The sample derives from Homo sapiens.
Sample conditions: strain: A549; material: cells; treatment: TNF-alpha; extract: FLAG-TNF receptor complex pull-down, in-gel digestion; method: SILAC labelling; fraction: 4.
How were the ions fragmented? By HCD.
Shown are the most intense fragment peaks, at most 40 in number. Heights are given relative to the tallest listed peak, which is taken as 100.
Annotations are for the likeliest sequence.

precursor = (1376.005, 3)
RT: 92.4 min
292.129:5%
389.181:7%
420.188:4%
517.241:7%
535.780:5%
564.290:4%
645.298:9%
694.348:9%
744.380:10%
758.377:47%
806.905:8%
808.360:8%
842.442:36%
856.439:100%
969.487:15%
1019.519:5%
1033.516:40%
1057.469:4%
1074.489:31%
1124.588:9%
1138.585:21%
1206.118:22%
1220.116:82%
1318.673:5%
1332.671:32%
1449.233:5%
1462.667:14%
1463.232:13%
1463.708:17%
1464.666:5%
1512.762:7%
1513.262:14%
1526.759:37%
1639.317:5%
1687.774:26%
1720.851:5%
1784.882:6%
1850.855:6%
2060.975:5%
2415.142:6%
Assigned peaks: b15^2 at 856.439, b21^2 at 1220.116, b13^2 at 758.377, b18^2 at 1033.516, b26^2 at 1526.759, b23^2 at 1332.671, y8 at 1074.489, y13 at 1687.774, b20^2 at 1138.585, b17^2 at 969.487, y11 at 1462.667, b12^2 at 694.348, int. PQYQQ at 645.298, b14^2 at 806.905, int. PQYQQY at 808.360, int. PYQ at 389.181, int. QPYQ at 517.241, y14 at 1850.855, y19 at 2415.142, b30^2 at 1784.882, b29^2 at 1720.851, b28^2 at 1639.317, int. YQ at 292.129, b9^2 at 535.780, y16 at 2060.975, int. QYQ at 420.188, y8-NH3 at 1057.469, b10^2 at 564.290
ID: RIGRFGYGYGPYQPVPEQPLYPQPYQPQYQQYTF
Confidence in the match: 0.90
Mods: none; Elemental formula: C197H269N47O52; Calculated monoisotopic mass: 4124.9850 Da; Explained intensity: 79%; Bonds covered: 15 of 33; Organism: Homo sapiens; Neutral mass: 4124.993 Da; Order taken from the database: R1-Y9, P11-Y12, P16-E17, P19-L20, P22-Q23, P24-Q26, P27-Q28, Q31-F34